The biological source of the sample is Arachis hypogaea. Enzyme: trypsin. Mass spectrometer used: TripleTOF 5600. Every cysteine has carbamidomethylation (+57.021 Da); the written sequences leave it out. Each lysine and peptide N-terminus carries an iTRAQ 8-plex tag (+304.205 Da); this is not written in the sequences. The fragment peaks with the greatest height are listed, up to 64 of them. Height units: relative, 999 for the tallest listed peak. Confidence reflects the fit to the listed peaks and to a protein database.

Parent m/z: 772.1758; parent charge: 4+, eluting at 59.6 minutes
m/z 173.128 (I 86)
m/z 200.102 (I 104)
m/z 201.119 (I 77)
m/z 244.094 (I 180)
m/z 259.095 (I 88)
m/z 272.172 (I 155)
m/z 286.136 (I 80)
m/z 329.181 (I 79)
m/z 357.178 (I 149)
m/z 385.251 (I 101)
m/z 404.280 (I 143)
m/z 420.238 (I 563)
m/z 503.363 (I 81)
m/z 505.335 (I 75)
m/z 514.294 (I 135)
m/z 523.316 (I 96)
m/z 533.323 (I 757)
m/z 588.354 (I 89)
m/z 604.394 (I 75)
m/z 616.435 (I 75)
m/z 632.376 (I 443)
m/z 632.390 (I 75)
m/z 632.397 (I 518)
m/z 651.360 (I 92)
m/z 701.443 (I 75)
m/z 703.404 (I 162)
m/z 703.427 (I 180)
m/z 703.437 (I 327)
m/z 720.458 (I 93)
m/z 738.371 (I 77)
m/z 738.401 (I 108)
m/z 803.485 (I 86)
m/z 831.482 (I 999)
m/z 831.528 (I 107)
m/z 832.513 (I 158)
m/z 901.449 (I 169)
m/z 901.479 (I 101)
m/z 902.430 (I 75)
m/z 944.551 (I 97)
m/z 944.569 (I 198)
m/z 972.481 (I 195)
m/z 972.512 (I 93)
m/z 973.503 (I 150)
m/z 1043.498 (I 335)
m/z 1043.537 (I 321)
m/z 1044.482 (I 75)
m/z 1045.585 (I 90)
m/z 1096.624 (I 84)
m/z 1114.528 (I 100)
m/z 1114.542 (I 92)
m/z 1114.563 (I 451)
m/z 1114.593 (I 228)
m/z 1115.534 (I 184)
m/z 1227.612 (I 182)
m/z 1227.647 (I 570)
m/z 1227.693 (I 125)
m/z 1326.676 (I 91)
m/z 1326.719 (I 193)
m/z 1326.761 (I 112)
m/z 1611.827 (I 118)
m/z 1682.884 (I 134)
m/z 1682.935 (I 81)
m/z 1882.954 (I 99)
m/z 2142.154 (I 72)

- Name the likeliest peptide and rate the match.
  DIVAQITSASIAGDIVLAAAYSHELPR (confident, 99%)

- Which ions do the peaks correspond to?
  831.482: b5+, 533.323: b2+, 1227.647: y11+, 420.238: b1+, 1114.563: y10+, 1043.537: y9+, 944.569: b6+, 972.481: y8+, 1326.719: y12+, 244.094: int AGD, 703.427: b4+, 901.449: y7+, 272.172: y2+, 357.178: int IAGD, 514.294: y4+, 1682.884: y16+, 1611.827: y15+, 738.401: y6+, 200.102: int AQ, 385.251: y3+, 651.360: y5+, 329.181: int SIAG, 505.335: a2+, 604.394: a3+, 632.390: b3+, 2142.154: y21+

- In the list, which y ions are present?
  y2, y3, y4, y5, y6, y7, y8, y9, y10, y11, y12, y15, y16 and y21.